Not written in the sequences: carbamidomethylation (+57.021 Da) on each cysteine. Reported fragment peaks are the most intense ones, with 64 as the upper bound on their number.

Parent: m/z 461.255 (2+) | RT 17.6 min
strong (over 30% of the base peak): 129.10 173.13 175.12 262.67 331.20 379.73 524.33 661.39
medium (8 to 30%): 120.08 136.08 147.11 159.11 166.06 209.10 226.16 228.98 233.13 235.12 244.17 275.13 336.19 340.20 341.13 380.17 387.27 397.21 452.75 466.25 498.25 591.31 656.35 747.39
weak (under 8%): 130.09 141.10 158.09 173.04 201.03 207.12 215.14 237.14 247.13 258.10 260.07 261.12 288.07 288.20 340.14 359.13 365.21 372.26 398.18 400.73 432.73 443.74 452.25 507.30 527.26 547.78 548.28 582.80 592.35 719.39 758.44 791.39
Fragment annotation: 175.12 y1+ +R, 288.20 y2+ +I, 387.27 y3+ +V, 524.33 y4+ +H, 262.67 y4++, 661.39 y5+ +H, 331.20 y5++, 758.44 y6+ +P, 379.73 y6++, 261.12 b2+ +YP, 398.18 b3+ +H, 747.39 b6+ +HVI, 158.09 y1-NH3+, 507.30 y4-NH3+, 380.17 b3-H2O+, 233.13 a2+, 452.25 parent-H2O++, 452.75 parent-NH3++, 207.12 PH-CO internal, 235.12 PH internal, 237.14 HV internal, 247.13 HH-CO internal, 275.13 HH internal, 136.08 imm(Y)
Matches:
1. YPHHVIR: leaning
2. YPHHVLR: doubtful
Leucine and isoleucine cannot be told apart here.

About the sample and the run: Recorded for this sample: organism: Metallosphaera javensis; material: whole cells; treatment: none (host monoculture). Proteolytic enzyme: trypsin. Instrument: Orbitrap Exploris 480, HCD.